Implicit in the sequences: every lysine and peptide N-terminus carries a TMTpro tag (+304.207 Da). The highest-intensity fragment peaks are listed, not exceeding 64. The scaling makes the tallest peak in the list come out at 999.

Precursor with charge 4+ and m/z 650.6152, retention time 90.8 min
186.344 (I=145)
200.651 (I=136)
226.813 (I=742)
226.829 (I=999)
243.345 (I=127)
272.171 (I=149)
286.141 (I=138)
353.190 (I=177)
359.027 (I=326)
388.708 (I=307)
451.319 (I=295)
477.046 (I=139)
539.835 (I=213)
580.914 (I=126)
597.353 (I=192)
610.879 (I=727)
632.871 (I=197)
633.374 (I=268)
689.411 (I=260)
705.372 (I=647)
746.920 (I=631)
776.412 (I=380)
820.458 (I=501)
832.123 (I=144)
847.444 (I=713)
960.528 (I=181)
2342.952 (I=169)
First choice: DLGDAALFDIADQFVKPR
Reliability: 99%
PTMs: only the fixed ones; Molecular formula: C106[13C]14H189N25[15N]4O34; Calculated monoisotopic mass: 2598.4303 Da; Mass error: +0.5 ppm; Explained intensity: 50%; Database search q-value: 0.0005; From protein: Efflux transporter (nolG, Q6MIU0); Taxon: Bdellovibrio bacteriovorus; Observed mass: 2598.432 Da
Ions assigned: b6 = 847.444 | b4 = 705.372 | y10++ = 746.920 | y11++ = 820.458 | b5 = 776.412 | y8++ iso1 = 633.374 | y9++ = 689.411 | y6++ = 539.835 | y8++ = 632.871 | y7++ = 597.353 | b7 = 960.528 | y2 = 272.171 | internal LGD = 286.141

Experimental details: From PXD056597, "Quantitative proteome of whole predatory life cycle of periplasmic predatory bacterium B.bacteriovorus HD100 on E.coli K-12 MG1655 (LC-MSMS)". Origin (species): Bdellovibrio bacteriovorus HD100. The sample: strain: HD100 and K-12 MG1655; material: cell pellet; genotype: wild type; medium: Ca/HEPES buffer. For digestion, trypsin was used. Note that the instrument was Orbitrap Fusion Lumos.